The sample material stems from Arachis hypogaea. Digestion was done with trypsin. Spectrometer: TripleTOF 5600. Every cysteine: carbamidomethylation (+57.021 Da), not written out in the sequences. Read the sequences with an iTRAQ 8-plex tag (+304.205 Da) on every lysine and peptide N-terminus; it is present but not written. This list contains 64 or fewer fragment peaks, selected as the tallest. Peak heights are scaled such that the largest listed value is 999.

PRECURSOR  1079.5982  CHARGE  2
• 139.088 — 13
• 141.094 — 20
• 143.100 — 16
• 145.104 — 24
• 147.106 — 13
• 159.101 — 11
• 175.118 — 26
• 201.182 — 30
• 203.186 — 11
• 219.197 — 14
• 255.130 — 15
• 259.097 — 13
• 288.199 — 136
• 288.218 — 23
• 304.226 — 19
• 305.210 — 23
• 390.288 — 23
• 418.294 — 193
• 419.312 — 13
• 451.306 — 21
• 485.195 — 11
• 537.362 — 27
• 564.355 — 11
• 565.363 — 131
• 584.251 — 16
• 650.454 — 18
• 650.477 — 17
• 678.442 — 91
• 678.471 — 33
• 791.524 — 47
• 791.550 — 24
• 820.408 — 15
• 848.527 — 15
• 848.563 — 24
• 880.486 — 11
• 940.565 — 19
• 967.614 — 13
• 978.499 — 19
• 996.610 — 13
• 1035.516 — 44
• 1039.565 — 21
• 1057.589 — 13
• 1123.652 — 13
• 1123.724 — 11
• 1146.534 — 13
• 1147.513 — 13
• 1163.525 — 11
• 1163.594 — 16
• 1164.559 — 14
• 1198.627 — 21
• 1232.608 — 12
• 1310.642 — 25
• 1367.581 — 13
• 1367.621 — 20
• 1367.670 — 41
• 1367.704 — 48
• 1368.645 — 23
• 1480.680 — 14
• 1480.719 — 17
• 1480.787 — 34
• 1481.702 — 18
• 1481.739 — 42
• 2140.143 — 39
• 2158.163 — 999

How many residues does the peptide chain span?
It has 17 residues.

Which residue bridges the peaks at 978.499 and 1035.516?
The residue matching the gap of 57.017 is glycine (G), residue mass 57.021.

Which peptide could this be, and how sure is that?
LFIIGFQGGTSTQTDLR
Probability correct: 99%
Other candidates: -

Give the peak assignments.
y1	175.118
y2	288.199
y7	820.408
y9	978.499
y10	1035.516
y12	1310.642
y13	1367.670
y14	1480.719
b1	418.294
b2	565.363
b3	678.442
b4	791.524
b5	848.563
b7	1123.652
y11-NH3	1146.534
a2	537.362
a3	650.454
precursor	2158.163
cleaved tag	305.210